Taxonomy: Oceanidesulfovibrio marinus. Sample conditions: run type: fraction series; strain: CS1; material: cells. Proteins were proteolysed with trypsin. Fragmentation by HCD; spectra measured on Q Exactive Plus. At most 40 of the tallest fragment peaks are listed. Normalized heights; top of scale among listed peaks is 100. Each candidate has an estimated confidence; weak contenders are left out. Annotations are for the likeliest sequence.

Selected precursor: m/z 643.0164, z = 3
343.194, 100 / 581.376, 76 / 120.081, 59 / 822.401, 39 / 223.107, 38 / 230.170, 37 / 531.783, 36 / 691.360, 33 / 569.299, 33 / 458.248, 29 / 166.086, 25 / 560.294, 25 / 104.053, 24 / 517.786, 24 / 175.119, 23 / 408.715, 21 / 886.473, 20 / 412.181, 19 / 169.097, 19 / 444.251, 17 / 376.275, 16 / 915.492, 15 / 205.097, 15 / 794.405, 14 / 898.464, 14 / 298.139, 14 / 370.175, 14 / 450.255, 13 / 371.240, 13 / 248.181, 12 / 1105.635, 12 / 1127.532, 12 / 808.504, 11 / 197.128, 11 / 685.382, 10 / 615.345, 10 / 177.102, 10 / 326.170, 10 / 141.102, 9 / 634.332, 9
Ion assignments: 175.12 y1, 371.24 y3, 581.38 y5, 808.50 y7, 1105.64 y10, 450.26 b2, 634.33 b4, 691.36 b5, 822.40 b6, 794.41 a6, 298.14 int PAE, 412.18 int PAEN, 104.05 M immonium, 230.17 tag ion
Interpretation: (+229.16)-GYPSGMPAENIPLPVR
Est. probability: 99%
Molecular formula: C84[13C]4H140N21[15N]O24S
Monoisotopic mass: 1926.0236 Da
Error: +2.0 ppm
Backbone bonds with an ion: 8 of 15
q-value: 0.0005
Species: Oceanidesulfovibrio marinus
Precursor neutral mass: 1926.027 Da
Order not shown by the fragments: G1-Y2, P3-S4, P7-E9, N10-I11, P12-L13, P14-V15